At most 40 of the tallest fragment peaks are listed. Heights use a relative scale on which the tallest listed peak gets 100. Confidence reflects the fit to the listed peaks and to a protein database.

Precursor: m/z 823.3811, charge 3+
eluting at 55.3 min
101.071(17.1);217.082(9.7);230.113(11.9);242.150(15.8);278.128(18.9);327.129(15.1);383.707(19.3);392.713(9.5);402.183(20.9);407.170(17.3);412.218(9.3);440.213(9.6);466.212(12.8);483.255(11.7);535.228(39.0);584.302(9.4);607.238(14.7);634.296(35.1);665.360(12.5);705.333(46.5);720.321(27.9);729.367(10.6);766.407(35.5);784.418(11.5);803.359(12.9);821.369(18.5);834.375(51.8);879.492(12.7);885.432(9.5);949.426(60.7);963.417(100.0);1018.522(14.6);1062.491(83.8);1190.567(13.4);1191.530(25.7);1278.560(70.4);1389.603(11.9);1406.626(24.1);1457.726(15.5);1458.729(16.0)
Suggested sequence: KM[Oxidation]ESDLTQLQSEVEEAVQECR [0.99]
Molecular formula: C99H166N28O41S2
Error: +0.3 ppm
Cleavages seen: 14 of 20
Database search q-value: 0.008
From protein: Myosin-6 (MYH6, P13533)
Organism: Homo sapiens
Neutral mass: 2467.121 Da
Peak identities:
mz,ion
101.071,immonium Q
217.082,int ES
230.113,int TQ
242.150,int QL
278.128,y2
402.183,b7-18(2+)
407.170,y3
466.212,b8-18(2+)
535.228,y4
607.238,b5
634.296,y5
705.333,y6
720.321,b6
803.359,b7-18
821.369,b7
834.375,y7
885.432,b8-64
949.426,b8
963.417,y8
1062.491,y9
1190.567,b10
1191.530,y10
1278.560,y11

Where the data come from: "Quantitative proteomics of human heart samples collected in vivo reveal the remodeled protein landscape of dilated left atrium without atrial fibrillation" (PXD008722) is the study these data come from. Sample: Homo sapiens. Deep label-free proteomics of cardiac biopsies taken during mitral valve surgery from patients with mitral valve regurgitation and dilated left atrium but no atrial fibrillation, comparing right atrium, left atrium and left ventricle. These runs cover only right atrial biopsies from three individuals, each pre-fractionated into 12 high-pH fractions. For digestion, trypsin was used. The mass spectrometer used was Q Exactive, with HCD as the fragmentation method.